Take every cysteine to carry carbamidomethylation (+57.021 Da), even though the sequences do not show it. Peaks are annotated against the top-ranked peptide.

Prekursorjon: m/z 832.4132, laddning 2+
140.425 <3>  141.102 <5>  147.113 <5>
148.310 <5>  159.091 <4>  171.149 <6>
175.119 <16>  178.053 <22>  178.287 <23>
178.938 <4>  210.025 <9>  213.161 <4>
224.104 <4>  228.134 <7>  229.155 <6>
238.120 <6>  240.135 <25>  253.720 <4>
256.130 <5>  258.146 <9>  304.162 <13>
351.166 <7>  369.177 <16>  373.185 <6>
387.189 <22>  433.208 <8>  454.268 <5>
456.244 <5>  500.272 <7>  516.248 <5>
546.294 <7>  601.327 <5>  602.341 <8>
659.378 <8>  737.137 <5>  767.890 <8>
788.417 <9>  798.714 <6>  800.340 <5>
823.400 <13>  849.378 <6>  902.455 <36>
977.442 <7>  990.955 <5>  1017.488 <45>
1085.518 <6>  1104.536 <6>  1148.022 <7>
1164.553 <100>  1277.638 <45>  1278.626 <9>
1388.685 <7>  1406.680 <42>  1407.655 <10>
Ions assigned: 175.119: y1+, 240.135: b2-H2O+, 258.146: b2+, 304.162: y2+, 369.177: b3-H2O+, 387.189: b3+, 433.208: y3+, 500.272: b4+, 546.294: y4+, 659.378: y5+, 767.890: y12++, 788.417: y6+, 823.400: parent-H2O++, 902.455: y7+, 1017.488: y8+, 1164.553: y9+, 1277.638: y10+, 1388.685: y11-H2O+, 1406.680: y11+
Potential peptides:
1. EKEIFDNELLEER 0.99
Modified residues: none
Chemical formula: C72H114N18O27
Theoretical neutral mass: 1662.8101 Da
Precursor mass error: +1.1 ppm
Explained intensity: 65%
Protein: PWWP domain-containing DNA repair factor 3A (Pwwp3a, Q6DID5)
Location: 665-677
Observed mass: 1662.812 Da

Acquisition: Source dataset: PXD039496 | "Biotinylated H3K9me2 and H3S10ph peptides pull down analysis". In terms of species, the sample is from Mus musculus. Recorded for this sample: strain: EGFP-SSC cell line; material: spermatogonial stem cell lysate; time: 48 h differentiation co-culture; extract: biotin-streptavidin peptide pull-down, on-bead digest. For digestion, trypsin was used. MS used: Orbitrap Fusion Lumos. The peak lists were processed by MaxQuant, which moves fragments of known charge to their 1+ m/z.